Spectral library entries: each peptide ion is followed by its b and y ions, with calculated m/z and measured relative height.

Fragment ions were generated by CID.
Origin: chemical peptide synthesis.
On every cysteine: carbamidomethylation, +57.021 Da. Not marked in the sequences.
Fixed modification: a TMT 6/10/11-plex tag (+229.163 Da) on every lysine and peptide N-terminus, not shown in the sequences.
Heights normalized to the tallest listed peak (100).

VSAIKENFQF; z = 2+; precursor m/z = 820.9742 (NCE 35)
329.239; 11 [b1]
416.271; 6 [b2]
479.328; 8 [b5^2]
487.308; 12 [b3]
543.850; 16 [b6^2]
555.256; 1 [y4]
577.824; 1 [y7^2]
600.392; 34 [b4]
656.859; 9 [y9^2]
674.405; 42 [b8^2]
684.299; 1 [y5]
738.435; 100 [b9^2]
957.650; 5 [b5]
1041.557; 14 [y6]
1086.692; 4 [b6]
1154.641; 8 [y7]
1200.735; 4 [b7]
1225.678; 7 [y8]
1312.710; 26 [y9]
1347.804; 4 [b8]

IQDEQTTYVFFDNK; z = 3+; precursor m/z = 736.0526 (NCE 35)
303.176; 2 [y3^2]
343.254; 11 [b1]
376.276; 100 [y1]
450.245; 11 [y5^2]
471.313; 5 [b2]
490.319; 38 [y2]
499.779; 15 [y6^2]
581.311; 18 [y7^2]
586.340; 25 [b3]
605.346; 68 [y3]
631.835; 18 [y8^2]
682.358; 23 [y9^2]
715.382; 86 [b4]
746.388; 17 [y10^2]
752.414; 62 [y4]
810.909; 12 [y11^2]
843.441; 20 [b5]
868.422; 6 [y12^2]
899.482; 51 [y5]
932.452; 8 [y13^2]
944.489; 6 [b6]
998.551; 17 [y6]
1045.536; 12 [b7]
1208.600; 12 [b8]
1307.668; 12 [b9]
1454.736; 3 [b10]

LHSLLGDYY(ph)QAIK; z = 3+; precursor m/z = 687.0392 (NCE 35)
284.176; 1 [b3^2]
340.718; 3 [b4^2]
343.254; 2 [b1]
376.276; 44 [y1]
397.260; 3 [b5^2]
425.771; 3 [b6^2]
480.313; 3 [b2]
483.285; 28 [b7^2]
489.360; 47 [y2]
547.778; 9 [y6^2]
560.397; 28 [y3]
564.816; 16 [b8^2]
567.345; 3 [b3]
605.291; 1 [y7^2]
633.802; 2 [y8^2]
680.429; 2 [b4]
750.360; 54 [b10^2]
785.879; 100 [b11^2]
790.402; 1 [y11^2]
793.513; 13 [b5]
842.421; 18 [b12^2]
850.535; 4 [b6]
931.485; 11 [y5]
965.562; 11 [b7]
1094.548; 3 [y6]
1128.625; 3 [b8]
1266.597; 1 [y8]
1371.655; 1 [b9]

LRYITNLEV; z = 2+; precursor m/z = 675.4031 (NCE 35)
388.255; 1 [b4^2]
495.800; 15 [b6^2]
499.355; 1 [b2]
552.342; 17 [b7^2]
616.864; 100 [b8^2]
775.503; 3 [b4]
876.550; 1 [b5]
990.593; 4 [b6]
1007.552; 1 [y8]
1103.677; 5 [b7]

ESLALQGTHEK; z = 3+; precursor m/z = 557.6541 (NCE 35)
321.692; 57 [y3^2]
359.213; 8 [b1]
372.216; 18 [y4^2]
376.276; 63 [y1]
400.727; 25 [y5^2]
446.245; 11 [b2]
464.756; 18 [y6^2]
505.318; 100 [y2]
521.298; 11 [y7^2]
559.329; 2 [b3]
583.822; 23 [b9^2]
613.359; 4 [y9^2]
630.366; 79 [b4]
642.377; 54 [y3]
648.343; 40 [b10^2]
656.875; 15 [y10^2]
743.425; 59 [y4]
800.446; 31 [y5]
871.509; 25 [b6]
928.530; 15 [b7]
1029.578; 21 [b8]
1041.589; 1 [y7]

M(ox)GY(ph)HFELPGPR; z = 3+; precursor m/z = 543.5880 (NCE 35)
175.119; 3 [y1]
213.627; 1 [y4^2]
270.169; 1 [y5^2]
272.172; 3 [y2]
329.193; 6 [y3]
377.206; 3 [b1]
407.661; 59 [b4^2]
408.224; 21 [y7^2]
426.246; 100 [y4]
434.227; 3 [b2]
476.754; 5 [y8^2]
481.196; 25 [b5^2]
539.330; 7 [y5]
545.717; 4 [b6^2]
598.268; 1 [y9^2]
602.259; 58 [b7^2]
626.779; 3 [y10^2]
650.785; 6 [b8^2]
668.373; 51 [y6]
677.257; 9 [b3]
679.296; 8 [b9^2]
727.823; 3 [b10^2]
814.316; 17 [b4]
815.441; 40 [y7]

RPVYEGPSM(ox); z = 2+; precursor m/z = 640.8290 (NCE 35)
386.271; 40 [b1]
407.159; 40 [y4]
437.753; 100 [b5^2]
514.790; 20 [b7^2]
558.306; 80 [b8^2]
874.498; 60 [b5]
895.387; 20 [y8]
931.520; 20 [b6]

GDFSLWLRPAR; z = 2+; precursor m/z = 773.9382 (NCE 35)
287.192; 6 [b1]
343.209; 33 [y3]
402.219; 92 [b2]
456.282; 6 [y7^2]
499.310; 8 [y4]
549.287; 11 [b3]
573.333; 100 [y9^2]
602.837; 64 [b8^2]
612.394; 17 [y5]
630.846; 14 [y10^2]
636.319; 14 [b4]
651.364; 8 [b9^2]
686.882; 69 [b10^2]
749.403; 28 [b5]
798.473; 11 [y6]
911.557; 6 [y7]
935.482; 25 [b6]
998.589; 8 [y8]
1048.567; 22 [b7]
1145.658; 56 [y9]
1204.668; 33 [b8]
1372.757; 19 [b10]